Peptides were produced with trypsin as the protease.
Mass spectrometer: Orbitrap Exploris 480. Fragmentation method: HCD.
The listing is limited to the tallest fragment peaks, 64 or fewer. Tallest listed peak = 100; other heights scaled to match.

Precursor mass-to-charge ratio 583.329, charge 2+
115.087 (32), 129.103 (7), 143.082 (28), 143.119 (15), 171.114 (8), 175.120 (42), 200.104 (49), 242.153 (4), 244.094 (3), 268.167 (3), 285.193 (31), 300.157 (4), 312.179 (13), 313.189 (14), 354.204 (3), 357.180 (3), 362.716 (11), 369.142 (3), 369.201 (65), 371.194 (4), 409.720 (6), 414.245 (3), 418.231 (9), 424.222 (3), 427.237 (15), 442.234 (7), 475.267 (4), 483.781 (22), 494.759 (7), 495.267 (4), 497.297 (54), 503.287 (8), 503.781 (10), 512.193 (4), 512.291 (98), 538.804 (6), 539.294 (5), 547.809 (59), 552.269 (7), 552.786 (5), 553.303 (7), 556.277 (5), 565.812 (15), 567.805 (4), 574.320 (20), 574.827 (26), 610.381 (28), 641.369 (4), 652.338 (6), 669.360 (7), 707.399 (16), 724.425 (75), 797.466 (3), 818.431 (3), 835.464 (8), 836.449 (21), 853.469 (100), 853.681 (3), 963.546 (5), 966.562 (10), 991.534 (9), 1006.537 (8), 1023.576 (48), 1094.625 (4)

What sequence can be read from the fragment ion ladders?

The precursor ion (m/z 583.329, charge 2+) has a neutral mass of 1164.643 Da.

y ions in order from the C-terminus, measured from water plus a proton (19.018):
y1 175.120: +156.102 = R
y2 312.179: +137.059 = H
y3 369.201: +57.022 = G
y4 497.297: +128.096 = K
y5 610.381: +113.084 = L/I
y6 724.425: +114.044 = N
y7 853.469: +129.044 = E
y8 966.562: +113.093 = L/I
y9 1023.576: +57.014 = G
From the final y ion to the whole peptide (MH+): 142.07 = possibly A + A

b ladder (N-terminus first), start = proton (1.007):
b2 143.082: +142.075 = possibly A + A
b3 200.104: +57.022 = G
b4 313.189: +113.085 = L/I
b5 442.234: +129.045 = E
b6 556.277: +114.043 = N
b7 669.360: +113.083 = L/I
b(n) 991.534: +322.174 = a gap, not read here
Taking water and the last b ion from MH+ leaves 156.11 = R

Combined: [142.075]GLENLKGHR. These steps give only the mass of each gap. Leu and Ile weigh the same, so both are written L.

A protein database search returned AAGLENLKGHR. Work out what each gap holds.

142.075: AA, 142.074 by calculation
The whole peptide comes to 1164.636 Da, against 1164.643 measured.

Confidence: confident, 99%
Assignments:
- y7, 853.469
- y9++, 512.291
- y6, 724.425
- y3, 369.201
- y10++, 547.809
- y4, 497.297
- b3, 200.104
- y9, 1023.576
- y1, 175.120
- a2, 115.087
- a4, 285.193
- y5, 610.381
- b2, 143.082
- precursor-H2O++ M+1, 574.827
- y8++, 483.781
- y7-NH3, 836.449
- precursor-H2O++, 574.320
- y6-NH3, 707.399
- internal-GL-CO, 143.119
- y7++, 427.237
- b4, 313.189
- y2, 312.179
- y6++, 362.716
- y9-NH3++, 503.781
- y8, 966.562
- b10, 991.534
- y7-H2O++, 418.231
- internal-GL, 171.114
- y9-H2O++, 503.287
- y7-H2O, 835.464
- b7, 669.360
- b5, 442.234
- y10-H2O++, 538.804
- b7-NH3, 652.338
- b6, 556.277
- y10-NH3++, 539.294
- a10, 963.546
- internal-AGL, 242.153
- internal-AGLE, 371.194
- internal-GLE, 300.157
- a7, 641.369
- y8-NH3++, 475.267
- internal-EN, 244.094
- y6-NH3++, 354.204
- b5-H2O, 424.222
- internal-LEN, 357.180